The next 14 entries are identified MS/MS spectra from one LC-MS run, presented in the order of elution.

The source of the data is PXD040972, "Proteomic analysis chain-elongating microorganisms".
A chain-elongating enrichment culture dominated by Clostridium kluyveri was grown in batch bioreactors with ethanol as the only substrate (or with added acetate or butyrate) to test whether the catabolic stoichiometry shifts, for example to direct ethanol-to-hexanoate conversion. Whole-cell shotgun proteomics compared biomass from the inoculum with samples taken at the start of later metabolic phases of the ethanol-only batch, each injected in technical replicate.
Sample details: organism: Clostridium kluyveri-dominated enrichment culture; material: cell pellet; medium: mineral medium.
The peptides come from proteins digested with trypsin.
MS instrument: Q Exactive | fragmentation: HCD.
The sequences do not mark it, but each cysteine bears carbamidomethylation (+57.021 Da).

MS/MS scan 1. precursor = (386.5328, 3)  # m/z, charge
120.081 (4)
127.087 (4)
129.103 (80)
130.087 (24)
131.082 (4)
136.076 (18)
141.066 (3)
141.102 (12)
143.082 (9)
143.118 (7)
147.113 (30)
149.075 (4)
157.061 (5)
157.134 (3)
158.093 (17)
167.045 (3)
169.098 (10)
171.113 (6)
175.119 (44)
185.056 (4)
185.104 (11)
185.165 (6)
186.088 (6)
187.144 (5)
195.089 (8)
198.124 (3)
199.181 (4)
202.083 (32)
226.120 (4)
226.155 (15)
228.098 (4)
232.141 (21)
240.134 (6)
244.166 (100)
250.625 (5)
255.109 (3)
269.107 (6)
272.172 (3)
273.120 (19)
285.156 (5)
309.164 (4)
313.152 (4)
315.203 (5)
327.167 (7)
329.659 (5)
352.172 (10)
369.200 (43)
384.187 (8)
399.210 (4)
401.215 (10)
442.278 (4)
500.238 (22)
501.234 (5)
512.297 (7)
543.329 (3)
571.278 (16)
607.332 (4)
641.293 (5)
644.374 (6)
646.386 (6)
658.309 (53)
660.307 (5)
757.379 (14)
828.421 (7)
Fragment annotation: y1 +R (175.119), y2 +G (232.141), y3 +H (369.200), y3^2 (185.104), y4 +M (500.238), y4^2 (250.625), y5 +A (571.278), y6 +S (658.309), y6^2 (329.659), y7 +V (757.379), y8 +A (828.421), b4 (401.215), y1-NH3 (158.093), y3-NH3 (352.172), b2-H2O (198.124), b3-NH3 (313.152), b4-NH3 (384.187), b6-H2O^2 (285.156), internal SNA-H2O (255.109), internal SNA (273.120)
Proposed peptides:
1. KSNAVSAMHGR - confident, 99%
Calculated mass: 1156.5771 Da; Share of listed intensity explained: 39%; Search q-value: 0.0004; Observed mass: 1156.577 Da

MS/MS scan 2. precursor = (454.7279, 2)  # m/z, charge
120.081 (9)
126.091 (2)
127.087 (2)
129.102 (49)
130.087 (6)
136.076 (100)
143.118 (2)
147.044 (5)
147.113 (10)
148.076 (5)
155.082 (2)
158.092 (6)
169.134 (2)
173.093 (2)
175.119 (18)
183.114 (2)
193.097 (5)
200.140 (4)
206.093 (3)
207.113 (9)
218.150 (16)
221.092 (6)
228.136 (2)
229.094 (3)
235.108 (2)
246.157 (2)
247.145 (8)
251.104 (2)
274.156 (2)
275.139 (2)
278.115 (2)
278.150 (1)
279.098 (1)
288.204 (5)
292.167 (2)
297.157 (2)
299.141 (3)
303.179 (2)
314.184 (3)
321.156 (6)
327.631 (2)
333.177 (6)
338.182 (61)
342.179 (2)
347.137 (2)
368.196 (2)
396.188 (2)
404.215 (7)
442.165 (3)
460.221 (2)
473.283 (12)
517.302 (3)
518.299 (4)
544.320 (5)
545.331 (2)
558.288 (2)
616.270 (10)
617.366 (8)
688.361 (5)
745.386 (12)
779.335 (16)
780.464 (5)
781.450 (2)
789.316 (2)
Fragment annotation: y1 +K (147.113), y2 +A (218.150), y3 +D (333.177), y4 +A (404.215), y5 +I (517.302), y7 +GN (688.361), y8 +G (745.386), b2 +YG (221.092), b3 +G (278.115), y1-H2O (129.102), y1-NH3 (130.087), y2-H2O (200.140), a2 (193.097), internal GGN (229.094), internal GGNI (342.179), immonium Y (136.076)
Proposed peptides:
1. YGGNIADAK - confident, 99%
Calculated mass: 907.4399 Da; Share of listed intensity explained: 48%; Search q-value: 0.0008; Observed mass: 907.441 Da

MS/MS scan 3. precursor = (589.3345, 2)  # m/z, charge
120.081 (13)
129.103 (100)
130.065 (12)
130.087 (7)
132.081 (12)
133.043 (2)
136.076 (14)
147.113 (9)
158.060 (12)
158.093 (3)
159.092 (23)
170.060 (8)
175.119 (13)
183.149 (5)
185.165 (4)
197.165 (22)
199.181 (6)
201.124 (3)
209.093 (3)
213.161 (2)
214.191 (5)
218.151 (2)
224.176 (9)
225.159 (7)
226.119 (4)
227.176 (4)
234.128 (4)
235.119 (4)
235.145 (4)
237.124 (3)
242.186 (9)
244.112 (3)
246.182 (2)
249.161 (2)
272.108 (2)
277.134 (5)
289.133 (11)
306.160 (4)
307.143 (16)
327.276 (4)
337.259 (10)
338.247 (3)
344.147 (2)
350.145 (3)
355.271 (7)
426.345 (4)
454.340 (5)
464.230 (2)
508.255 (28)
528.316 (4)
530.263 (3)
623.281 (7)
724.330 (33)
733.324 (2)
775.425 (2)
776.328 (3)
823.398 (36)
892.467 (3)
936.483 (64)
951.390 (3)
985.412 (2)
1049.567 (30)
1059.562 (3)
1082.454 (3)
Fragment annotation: y1 +R (175.119), y2 +M (306.160), y4 +TT (508.255), y5 +D (623.281), y6 +T (724.330), y7 +V (823.398), y8 +L (936.483), y9 +L (1049.567), b2 +KL (242.186), b3 +L (355.271), b4 +V (454.340), y1-NH3 (158.093), y2-NH3 (289.133), b2-H2O (224.176), b2-NH3 (225.159), b3-H2O (337.259), b3-NH3 (338.247), a2 (214.191), a3 (327.276), a4 (426.345), internal LV-CO (185.165), internal LL-CO (199.181), internal VT (201.124), internal LV (213.161), internal LL (227.176)
Proposed peptides:
1. KLLVTDTTMR - confident, 99%
Calculated mass: 1176.6536 Da; Share of listed intensity explained: 49%; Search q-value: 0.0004; Observed mass: 1176.654 Da

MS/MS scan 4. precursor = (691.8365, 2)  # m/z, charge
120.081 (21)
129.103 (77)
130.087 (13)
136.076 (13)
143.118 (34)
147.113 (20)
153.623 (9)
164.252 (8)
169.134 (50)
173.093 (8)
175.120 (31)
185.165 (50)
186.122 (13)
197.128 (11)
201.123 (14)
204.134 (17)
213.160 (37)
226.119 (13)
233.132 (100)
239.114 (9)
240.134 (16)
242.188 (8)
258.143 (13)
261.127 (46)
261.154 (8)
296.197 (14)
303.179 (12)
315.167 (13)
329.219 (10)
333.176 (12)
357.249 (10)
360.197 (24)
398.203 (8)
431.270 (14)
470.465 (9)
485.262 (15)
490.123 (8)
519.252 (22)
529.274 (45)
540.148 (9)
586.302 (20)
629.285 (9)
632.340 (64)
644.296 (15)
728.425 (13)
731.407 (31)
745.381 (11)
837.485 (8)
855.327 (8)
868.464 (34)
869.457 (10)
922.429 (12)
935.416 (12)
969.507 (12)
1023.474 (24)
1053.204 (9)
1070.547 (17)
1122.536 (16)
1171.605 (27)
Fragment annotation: y1 +K (147.113), y2 +G (204.134), y3 +E (333.176), y8 (922.429), y9 +T (1023.474), y10 +V (1122.536), b2 +M(ox)I (261.127), b3 +V (360.197), y1-H2O (129.103), y1-NH3 (130.087), y2-H2O (186.122), y3-H2O (315.167), b2-CH4SO (197.128), b3-CH4SO (296.197), a2 (233.132)
Proposed peptides:
1. M(ox)IVTTTNCIEGK - confident, 99%
Calculated mass: 1381.6581 Da; Share of listed intensity explained: 34%; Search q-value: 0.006; Observed mass: 1381.658 Da
Likely interfering peptide: VLTTTHVLSGAER [z=2] - y1 (175.120), b2 (213.160), y5 (519.252), y6 (632.340), y7 (731.407), y8 (868.464), y9 (969.507), y11 (1171.605)

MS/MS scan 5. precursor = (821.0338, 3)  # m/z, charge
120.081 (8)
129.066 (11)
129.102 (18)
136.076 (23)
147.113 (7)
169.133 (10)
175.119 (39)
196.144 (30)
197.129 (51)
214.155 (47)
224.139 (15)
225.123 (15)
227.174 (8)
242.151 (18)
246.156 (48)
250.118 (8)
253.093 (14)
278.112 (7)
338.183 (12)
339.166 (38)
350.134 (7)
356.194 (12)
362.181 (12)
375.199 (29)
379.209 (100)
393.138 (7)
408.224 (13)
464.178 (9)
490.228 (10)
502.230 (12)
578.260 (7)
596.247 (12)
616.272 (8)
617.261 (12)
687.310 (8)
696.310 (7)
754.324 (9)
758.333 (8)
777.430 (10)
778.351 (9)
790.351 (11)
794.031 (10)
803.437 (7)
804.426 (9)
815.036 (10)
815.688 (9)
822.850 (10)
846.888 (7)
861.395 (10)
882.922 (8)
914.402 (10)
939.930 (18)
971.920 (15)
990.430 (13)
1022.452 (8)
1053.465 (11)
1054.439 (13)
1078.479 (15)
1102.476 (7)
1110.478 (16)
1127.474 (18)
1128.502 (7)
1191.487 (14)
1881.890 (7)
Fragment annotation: y1 +R (175.119), y2 +A (246.156), y3 +E (375.199), y4 +D (490.228), y6 +CK (778.351), y8 +EM(ox) (1054.439), y9 +H (1191.487), y9^2 (596.247), y11^2 +TV (696.310), y15^2 (914.402), y16^2 +D (971.920), y17^2 +Y (1053.465), y18^2 +N (1110.478), b2 +QL (242.151), b3 +N (356.194), y7-CH4SO (861.395), y8-CH4SO (990.430), y16-CH4SO^2 (939.930), y18-CH4SO^2 (1078.479), b2-H2O (224.139), b2-NH3 (225.123), b3-H2O (338.183), b3-NH3 (339.166), b4-NH3 (502.230), b5-H2O (616.272), b5-NH3 (617.261), b6-H2O (687.310), a2 (214.155), parent-H2O^3 (815.036), internal NY-CO (250.118), internal HD (253.093), internal NY (278.112), internal YDA (350.134), internal NYDA (464.178), immonium Y (136.076)
Proposed peptides:
1. QLNYDAIHDTVHEM(ox)CKDEAR - confident, 99%
Calculated mass: 2460.0798 Da; Share of listed intensity explained: 57%; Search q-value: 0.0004; Observed mass: 2460.080 Da

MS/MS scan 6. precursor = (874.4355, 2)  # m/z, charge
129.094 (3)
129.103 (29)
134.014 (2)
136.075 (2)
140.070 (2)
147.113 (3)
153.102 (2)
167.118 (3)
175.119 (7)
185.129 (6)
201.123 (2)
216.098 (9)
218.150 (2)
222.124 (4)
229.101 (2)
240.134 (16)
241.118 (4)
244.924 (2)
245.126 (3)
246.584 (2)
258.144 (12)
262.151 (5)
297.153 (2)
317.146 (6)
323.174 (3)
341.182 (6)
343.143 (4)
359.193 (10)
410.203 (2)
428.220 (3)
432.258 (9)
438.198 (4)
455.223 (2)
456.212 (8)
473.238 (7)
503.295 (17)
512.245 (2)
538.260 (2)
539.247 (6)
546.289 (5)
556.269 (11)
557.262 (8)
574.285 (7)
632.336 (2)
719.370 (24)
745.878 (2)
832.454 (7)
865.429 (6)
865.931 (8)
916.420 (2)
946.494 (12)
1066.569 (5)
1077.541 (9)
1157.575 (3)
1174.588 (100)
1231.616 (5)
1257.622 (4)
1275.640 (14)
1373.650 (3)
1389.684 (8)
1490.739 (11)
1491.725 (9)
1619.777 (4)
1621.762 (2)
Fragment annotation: y1 +R (175.119), y2 +S (262.151), y4 +GI (432.258), y5 +A (503.295), y6 +E (632.336), y7 +S (719.370), y8 +I (832.454), y9 +N (946.494), y10 +M (1077.541), y11 +P (1174.588), y12 +T (1275.640), y13 +N (1389.684), y14 +T (1490.739), y14^2 (745.878), y15 +E (1619.777), b2 +KE (258.144), b3 +T (359.193), b4 +N (473.238), b5 +T (574.285), b8 +PMN (916.420), b13 (1373.650), y2-NH3 (245.126), y11-NH3 (1157.575), y12-H2O (1257.622), b2-H2O (240.134), b2-NH3 (241.118), b3-H2O (341.182), b4-H2O (455.223), b4-NH3 (456.212), b5-H2O (556.269), b5-NH3 (557.262), a5 (546.289), parent-H2O^2 (865.429), parent-NH3^2 (865.931), internal IS (201.123), internal TN (216.098), internal PM (229.101), internal TNT (317.146), internal PMN (343.143)
Proposed peptides:
1. KETNTPMNISEAGISR - confident, 99%
Calculated mass: 1746.8570 Da; Share of listed intensity explained: 78%; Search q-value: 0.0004; Observed mass: 1746.856 Da

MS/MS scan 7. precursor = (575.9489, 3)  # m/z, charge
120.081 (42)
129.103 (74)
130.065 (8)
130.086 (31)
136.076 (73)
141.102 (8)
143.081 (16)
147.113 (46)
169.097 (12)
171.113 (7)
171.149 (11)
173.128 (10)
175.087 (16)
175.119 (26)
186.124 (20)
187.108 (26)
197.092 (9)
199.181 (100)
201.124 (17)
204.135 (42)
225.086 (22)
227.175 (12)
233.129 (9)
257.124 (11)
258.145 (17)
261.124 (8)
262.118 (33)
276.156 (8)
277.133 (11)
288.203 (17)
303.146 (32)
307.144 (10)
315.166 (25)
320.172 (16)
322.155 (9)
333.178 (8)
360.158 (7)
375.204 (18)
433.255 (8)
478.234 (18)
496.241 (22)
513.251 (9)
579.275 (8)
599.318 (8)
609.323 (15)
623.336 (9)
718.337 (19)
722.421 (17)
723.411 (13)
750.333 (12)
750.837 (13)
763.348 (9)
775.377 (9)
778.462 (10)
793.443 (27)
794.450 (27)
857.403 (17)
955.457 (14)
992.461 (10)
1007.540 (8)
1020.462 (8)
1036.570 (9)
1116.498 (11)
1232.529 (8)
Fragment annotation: y1 +K (147.113), y2 +G (204.135), y3 +E (333.178), y11^2 (750.333), b2 +LI (227.175), y1-H2O (129.103), y1-NH3 (130.086), y2-H2O (186.124), y2-NH3 (187.108), y3-H2O (315.166), y5-CH4SO (579.275), y9-CH4SO (1116.498), y11-CH4SO^2 (718.337), a2 (199.181), internal IYR (433.255), immonium Y (136.076), y11^2 13C (750.837)
Proposed peptides:
1. LIYRPYYNYM(ox)EGK - fairly confident, 85%
2. something unlisted - doubtful, 15%
Calculated mass: 1724.8232 Da; Share of listed intensity explained: 44%; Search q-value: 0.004; Observed mass: 1724.825 Da

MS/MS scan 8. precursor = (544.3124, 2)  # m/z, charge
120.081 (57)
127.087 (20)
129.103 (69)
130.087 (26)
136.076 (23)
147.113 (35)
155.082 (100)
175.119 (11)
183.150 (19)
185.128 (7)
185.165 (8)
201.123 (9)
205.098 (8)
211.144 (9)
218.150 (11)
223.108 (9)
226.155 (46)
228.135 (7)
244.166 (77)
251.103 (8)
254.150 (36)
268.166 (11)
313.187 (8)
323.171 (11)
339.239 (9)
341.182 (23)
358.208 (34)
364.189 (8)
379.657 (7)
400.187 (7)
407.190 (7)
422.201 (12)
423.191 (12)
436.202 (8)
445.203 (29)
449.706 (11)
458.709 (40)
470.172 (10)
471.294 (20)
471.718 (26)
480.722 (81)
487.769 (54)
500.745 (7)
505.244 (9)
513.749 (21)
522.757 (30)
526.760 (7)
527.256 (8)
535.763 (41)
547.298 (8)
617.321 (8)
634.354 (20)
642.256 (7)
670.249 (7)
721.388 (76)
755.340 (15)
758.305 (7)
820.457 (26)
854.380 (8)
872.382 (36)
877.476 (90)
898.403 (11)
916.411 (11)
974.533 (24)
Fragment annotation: y1 +K (147.113), y2 +P (244.166), y3 +N (358.208), y4 +L (471.294), y5 +Y (634.354), y6 +S (721.388), y7 +V (820.457), y8 +G (877.476), y9 +P (974.533), y9^2 (487.769), b2 +IP (211.144), b3 +G (268.166), y1-H2O (129.103), y1-NH3 (130.087), y2-H2O (226.155), y3-NH3 (341.182), a2 (183.150), internal PGV (254.150), internal SYL (364.189), internal GVSY (407.190), immonium Y (136.076)
Proposed peptides:
1. IPGVSYLNPK - confident, 99%
Calculated mass: 1086.6073 Da; Share of listed intensity explained: 49%; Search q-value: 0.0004; Observed mass: 1086.610 Da

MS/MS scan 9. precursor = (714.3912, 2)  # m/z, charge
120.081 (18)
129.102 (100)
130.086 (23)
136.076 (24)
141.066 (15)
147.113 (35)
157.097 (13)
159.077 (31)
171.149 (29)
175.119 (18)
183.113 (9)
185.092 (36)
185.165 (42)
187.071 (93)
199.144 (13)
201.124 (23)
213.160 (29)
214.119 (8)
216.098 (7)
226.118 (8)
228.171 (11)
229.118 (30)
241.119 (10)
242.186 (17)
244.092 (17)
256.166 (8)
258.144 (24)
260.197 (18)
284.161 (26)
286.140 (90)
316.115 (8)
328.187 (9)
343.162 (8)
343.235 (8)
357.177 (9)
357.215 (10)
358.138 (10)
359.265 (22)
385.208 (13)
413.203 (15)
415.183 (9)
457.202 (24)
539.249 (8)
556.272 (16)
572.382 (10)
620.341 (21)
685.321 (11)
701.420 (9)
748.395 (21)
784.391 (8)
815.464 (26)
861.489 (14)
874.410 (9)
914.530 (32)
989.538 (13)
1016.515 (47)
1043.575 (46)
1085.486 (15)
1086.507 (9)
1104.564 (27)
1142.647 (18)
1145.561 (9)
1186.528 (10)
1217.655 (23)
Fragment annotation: y1 +K (147.113), y2 +I (260.197), y3 +V (359.265), y5 +NV (572.382), y6 +E (701.420), y7 +N (815.464), y8 +V (914.530), y9 +E (1043.575), y10 +V (1142.647), b2 +GE (187.071), b3 +V (286.140), b4 +V (385.208), y1-H2O (129.102), y1-NH3 (130.086), y2-H2O (242.186), a2 (159.077), a3 (258.144), a4 (357.215), internal EVV (328.187), internal EVN (343.162), internal NEN (358.138), internal VNEN (457.202)
Proposed peptides:
1. GEVVEVNENVVIK - confident, 99%
Calculated mass: 1426.7668 Da; Share of listed intensity explained: 49%; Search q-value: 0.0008; Observed mass: 1426.768 Da

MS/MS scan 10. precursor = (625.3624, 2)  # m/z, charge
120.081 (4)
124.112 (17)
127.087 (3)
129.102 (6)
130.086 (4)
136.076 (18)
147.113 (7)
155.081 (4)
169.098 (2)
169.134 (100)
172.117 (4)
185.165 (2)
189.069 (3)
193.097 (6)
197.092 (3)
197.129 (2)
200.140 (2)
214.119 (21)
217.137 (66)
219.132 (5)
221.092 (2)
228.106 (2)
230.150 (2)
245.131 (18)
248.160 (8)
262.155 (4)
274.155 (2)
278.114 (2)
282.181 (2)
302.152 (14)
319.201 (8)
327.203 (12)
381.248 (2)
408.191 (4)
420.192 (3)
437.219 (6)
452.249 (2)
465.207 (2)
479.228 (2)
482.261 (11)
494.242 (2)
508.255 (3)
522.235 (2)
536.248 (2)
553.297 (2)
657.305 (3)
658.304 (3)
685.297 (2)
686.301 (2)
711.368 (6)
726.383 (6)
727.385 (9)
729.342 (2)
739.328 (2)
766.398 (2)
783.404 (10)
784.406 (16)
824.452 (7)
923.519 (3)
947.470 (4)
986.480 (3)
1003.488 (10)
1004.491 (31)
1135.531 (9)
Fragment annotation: y1 +K (147.113), y2 +T (248.160), y4 +GF (452.249), y5 +T (553.297), y7 +GT (711.368), y8 +I (824.452), y9 +V (923.519), b2 +VN (214.119), b3 +L (327.203), y1-H2O (129.102), y1-NH3 (130.086), y2-H2O (230.150), b2-NH3 (197.092), immonium F (120.081)
Proposed peptides:
1. VNLVIGTTGFTK - confident, 99%
Calculated mass: 1248.7078 Da; Share of listed intensity explained: 16%; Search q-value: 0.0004; Observed mass: 1248.710 Da

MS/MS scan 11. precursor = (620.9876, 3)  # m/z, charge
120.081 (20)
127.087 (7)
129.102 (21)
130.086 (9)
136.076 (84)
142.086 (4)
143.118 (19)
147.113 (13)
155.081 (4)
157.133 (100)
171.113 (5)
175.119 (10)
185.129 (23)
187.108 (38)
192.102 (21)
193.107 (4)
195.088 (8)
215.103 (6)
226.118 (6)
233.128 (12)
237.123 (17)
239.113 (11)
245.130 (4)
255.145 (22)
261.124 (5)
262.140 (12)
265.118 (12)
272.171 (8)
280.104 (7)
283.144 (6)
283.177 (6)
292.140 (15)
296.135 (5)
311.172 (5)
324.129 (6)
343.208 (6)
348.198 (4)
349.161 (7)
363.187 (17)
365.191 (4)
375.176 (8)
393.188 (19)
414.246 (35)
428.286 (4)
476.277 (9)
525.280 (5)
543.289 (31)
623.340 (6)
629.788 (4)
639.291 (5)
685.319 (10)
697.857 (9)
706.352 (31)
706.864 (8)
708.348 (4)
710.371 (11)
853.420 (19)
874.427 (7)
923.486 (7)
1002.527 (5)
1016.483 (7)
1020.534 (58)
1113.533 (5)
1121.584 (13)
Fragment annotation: y1 +K (147.113), y2 +D (262.140), y3 +T (363.187), y4 +L (476.277), y5 +F (623.340), y6 +S (710.371), y9 +GGV (923.486), y10 +P (1020.534), y11 +T (1121.584), y14^2 +PGH (706.864), b2 +AI (185.129), y1-H2O (129.102), y1-NH3 (130.086), y10-H2O (1002.527), y14-H2O^2 (697.857), a2 (157.133), internal PG-CO (127.087), internal PG (155.081), internal VS (187.108), internal GH (195.088), internal YT-CO (237.123), internal HT (239.113), internal YT (265.118), internal PGH (292.140), internal GHT (296.135), internal PGGV (311.172), internal TPGH (393.188), immonium F (120.081), immonium Y (136.076)
Proposed peptides:
1. AIYTPGHTPGGVSFLTDK - confident, 99%
Calculated mass: 1859.9418 Da; Share of listed intensity explained: 62%; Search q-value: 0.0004; Observed mass: 1859.941 Da

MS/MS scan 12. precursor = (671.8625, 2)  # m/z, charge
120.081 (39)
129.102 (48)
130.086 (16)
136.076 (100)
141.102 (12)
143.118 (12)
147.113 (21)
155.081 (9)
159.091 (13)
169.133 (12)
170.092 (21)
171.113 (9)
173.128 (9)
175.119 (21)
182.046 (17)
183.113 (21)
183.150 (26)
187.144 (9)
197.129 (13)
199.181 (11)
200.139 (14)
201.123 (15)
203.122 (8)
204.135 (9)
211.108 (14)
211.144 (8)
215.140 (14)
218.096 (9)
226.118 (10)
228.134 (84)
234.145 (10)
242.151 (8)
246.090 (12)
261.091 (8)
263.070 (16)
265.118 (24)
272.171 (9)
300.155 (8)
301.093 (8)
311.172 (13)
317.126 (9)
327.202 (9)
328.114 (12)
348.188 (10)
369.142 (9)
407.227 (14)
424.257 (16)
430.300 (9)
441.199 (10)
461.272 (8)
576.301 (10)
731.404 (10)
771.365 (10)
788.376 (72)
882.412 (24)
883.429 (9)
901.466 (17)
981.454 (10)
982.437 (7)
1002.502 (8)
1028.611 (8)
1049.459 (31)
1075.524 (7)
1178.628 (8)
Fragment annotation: y1 +K (147.113), y2 +S (234.145), y3 +N (348.188), y4 +L (461.272), y5 +D (576.301), y7 +PD (788.376), y8 +I (901.466), y9 +T (1002.502), b2 +LN (228.134), y1-H2O (129.102), y1-NH3 (130.086), b2-NH3 (211.108), b4-H2O (424.257), a2 (200.139), internal PDD (328.114), internal IPDD (441.199)
Proposed peptides:
1. LNITIPDDLNSK - confident, 99%
Calculated mass: 1341.7140 Da; Share of listed intensity explained: 34%; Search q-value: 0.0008; Observed mass: 1341.710 Da

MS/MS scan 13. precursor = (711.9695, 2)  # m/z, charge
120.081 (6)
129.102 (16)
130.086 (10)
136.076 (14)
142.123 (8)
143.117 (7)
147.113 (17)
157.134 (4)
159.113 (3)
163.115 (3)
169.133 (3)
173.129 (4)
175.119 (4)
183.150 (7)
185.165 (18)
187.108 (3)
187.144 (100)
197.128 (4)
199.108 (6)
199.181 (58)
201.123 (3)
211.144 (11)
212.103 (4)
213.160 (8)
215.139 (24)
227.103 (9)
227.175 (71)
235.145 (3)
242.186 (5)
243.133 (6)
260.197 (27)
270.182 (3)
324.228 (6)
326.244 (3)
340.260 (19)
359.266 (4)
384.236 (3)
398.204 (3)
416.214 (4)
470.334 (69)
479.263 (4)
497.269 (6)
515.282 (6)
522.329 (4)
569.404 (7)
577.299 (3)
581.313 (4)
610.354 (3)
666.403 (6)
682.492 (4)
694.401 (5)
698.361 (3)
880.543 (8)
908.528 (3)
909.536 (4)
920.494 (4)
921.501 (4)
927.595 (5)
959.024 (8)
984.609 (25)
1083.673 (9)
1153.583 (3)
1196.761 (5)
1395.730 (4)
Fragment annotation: y1 +K (147.113), y2 +I (260.197), y4 +PI (470.334), y5 +V (569.404), y6 +L (682.492), y9 +GST (927.595), y10 +G (984.609), y11 +V (1083.673), y12 +L (1196.761), b2 +II (227.175), b3 +L (340.260), y1-H2O (129.102), y1-NH3 (130.086), y2-H2O (242.186), a2 (199.181), internal VP-CO (169.133), internal PI-CO (183.150), internal LV-CO (185.165), internal TL-CO (187.144), internal VP (197.128), internal PI (211.144), internal LV (213.160), internal TL (215.139), internal LVG (270.182), internal PII (324.228), internal ILV (326.244)
Proposed peptides:
1. IILVGGSTLVPIIK - confident, 99%
Calculated mass: 1421.9221 Da; Share of listed intensity explained: 74%; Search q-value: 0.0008; Observed mass: 1421.924 Da

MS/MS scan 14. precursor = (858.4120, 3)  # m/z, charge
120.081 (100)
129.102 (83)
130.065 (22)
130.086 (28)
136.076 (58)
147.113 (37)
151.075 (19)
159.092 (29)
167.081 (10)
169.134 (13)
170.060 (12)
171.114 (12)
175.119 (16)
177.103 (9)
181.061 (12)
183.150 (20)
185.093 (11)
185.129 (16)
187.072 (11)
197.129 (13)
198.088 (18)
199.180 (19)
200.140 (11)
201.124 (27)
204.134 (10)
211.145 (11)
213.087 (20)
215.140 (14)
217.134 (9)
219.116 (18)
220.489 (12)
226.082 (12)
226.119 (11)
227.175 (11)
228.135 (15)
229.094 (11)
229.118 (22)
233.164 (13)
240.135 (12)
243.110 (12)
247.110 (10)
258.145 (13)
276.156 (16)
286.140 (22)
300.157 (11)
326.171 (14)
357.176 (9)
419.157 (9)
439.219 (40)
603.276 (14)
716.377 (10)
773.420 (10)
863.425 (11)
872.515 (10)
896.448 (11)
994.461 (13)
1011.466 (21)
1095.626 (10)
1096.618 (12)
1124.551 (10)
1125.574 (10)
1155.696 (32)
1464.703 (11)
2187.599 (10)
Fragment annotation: y1 +K (147.113), y2 +E (276.156), y3 +Y (439.219), y7 (896.448), y8 +D (1011.466), y9 +L (1124.551), b2 +M(ox)V (247.110), b4 +GD (419.157), b6 +LA (603.276), b7 +I (716.377), b8 +F (863.425), b9 +M (994.461), y1-H2O (129.102), y1-NH3 (130.086), y2-H2O (258.145), b3-CH4SO (240.135), a2 (219.116), internal GDL (286.140), internal DLA (300.157), internal GDLA (357.176), immonium F (120.081), immonium Y (136.076)
Proposed peptides:
1. M(ox)VGDLAIFMVQNNLDENTIYEK - confident, 99%
Calculated mass: 2572.2189 Da; Share of listed intensity explained: 48%; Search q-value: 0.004; Observed mass: 2572.214 Da